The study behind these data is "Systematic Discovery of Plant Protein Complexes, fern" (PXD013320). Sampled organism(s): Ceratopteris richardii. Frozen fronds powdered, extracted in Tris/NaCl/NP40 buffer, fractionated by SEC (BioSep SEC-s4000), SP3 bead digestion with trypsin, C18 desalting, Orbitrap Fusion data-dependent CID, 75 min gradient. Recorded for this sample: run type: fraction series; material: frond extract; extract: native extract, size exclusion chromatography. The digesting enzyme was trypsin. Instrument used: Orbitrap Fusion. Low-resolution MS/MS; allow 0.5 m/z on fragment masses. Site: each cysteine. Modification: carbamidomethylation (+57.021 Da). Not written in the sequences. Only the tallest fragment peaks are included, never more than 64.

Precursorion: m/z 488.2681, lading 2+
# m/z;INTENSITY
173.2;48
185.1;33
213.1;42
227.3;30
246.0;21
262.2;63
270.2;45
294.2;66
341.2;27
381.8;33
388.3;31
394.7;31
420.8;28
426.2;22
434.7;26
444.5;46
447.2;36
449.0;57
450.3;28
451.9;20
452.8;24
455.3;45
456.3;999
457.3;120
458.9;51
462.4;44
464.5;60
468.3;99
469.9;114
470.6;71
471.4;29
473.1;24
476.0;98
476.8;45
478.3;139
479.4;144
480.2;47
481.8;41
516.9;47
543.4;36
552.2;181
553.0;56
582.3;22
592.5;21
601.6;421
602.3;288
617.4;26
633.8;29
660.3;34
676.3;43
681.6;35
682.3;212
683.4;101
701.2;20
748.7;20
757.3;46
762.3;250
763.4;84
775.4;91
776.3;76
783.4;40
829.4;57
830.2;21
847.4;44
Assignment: SIVRPEM(+15.99)K
How sure: 99%
Next best: none in contention
Chemical formula: C41H74N12O13S
Calculated monoisotopic mass: 974.5219 Da
Precursor mass error: -0.3 ppm
Explained intensity: 36%
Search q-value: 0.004
From protein: Glycine cleavage system P protein (KP509_33G048300, A0A8T2QQG9)
Species: Ceratopteris richardii
Peak labels:
456.3 → b4
682.3 → b6
479.4 → prec-18(2+)
457.3 → b4+i
683.4 → b6+i
775.4 → y6
294.2 → y2
829.4 → b7
173.2 → a2
676.3 → y5
830.2 → b7+i